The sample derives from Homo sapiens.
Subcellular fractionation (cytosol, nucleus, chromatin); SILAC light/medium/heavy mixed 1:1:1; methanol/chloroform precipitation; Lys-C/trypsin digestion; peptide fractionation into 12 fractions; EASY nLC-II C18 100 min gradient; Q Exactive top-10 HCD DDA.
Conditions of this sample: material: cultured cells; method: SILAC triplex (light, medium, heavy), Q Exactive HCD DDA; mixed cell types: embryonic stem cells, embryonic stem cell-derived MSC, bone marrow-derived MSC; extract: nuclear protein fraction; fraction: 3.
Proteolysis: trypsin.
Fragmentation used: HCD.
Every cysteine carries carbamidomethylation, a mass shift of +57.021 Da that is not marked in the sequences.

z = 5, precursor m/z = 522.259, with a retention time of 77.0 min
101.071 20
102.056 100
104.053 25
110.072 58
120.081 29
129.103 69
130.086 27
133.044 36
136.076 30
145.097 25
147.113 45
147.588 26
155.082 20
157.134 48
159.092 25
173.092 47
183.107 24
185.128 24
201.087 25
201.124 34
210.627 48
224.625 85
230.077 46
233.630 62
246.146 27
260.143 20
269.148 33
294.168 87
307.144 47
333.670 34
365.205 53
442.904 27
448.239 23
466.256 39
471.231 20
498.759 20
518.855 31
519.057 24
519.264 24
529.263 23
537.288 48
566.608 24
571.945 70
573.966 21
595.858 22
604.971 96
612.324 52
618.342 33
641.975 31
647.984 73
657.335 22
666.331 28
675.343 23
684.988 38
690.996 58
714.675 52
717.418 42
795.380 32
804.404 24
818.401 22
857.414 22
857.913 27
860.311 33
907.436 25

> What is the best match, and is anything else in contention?
RHATAEEVEEEERDRIPGPVCK (prob. 99%)

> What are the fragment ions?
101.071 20 ?
102.056 100 E immonium
104.053 25 ?
110.072 58 H immonium
120.081 29 ?
129.103 69 y_1-H2O
130.086 27 y_1-NH3
133.044 36 C(cam) immonium
136.076 30 ?
145.097 25 int AT-CO
147.113 45 y_1
147.588 26 b_2 2+
155.082 20 int PG
157.134 48 ?
159.092 25 ?
173.092 47 int AT
183.107 24 b_3 2+
185.128 24 ?
201.087 25 int AE
201.124 34 ?
210.627 48 ?
224.625 85 b_4-H2O 2+
230.077 46 ?
233.630 62 b_4 2+
246.146 27 ?
260.143 20 b_5-H2O 2+
269.148 33 b_5 2+
294.168 87 b_2
307.144 47 y_2
333.670 34 b_6 2+
365.205 53 b_3
442.904 27 y_11 3+
448.239 23 b_4-H2O
466.256 39 b_4
471.231 20 ?
498.759 20 ?
518.855 31 precursor-NH3 5+
519.057 24 precursor-NH3 5+ isotope
519.264 24 ?
529.263 23 ?
537.288 48 b_5
566.608 24 ?
571.945 70 y_14 3+
573.966 21 ?
595.858 22 ?
604.971 96 y_15 3+
612.324 52 ?
618.342 33 ?
641.975 31 ?
647.984 73 y_16 3+
657.335 22 y_6
666.331 28 b_6
675.343 23 ?
684.988 38 ?
690.996 58 y_17 3+
714.675 52 y_18 3+
717.418 42 ?
795.380 32 b_7
804.404 24 ?
818.401 22 ?
857.414 22 y_14 2+
857.913 27 y_14 2+ isotope
860.311 33 ?
907.436 25 ?

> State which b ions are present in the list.
b2, b3, b4, b5, b6 and b7.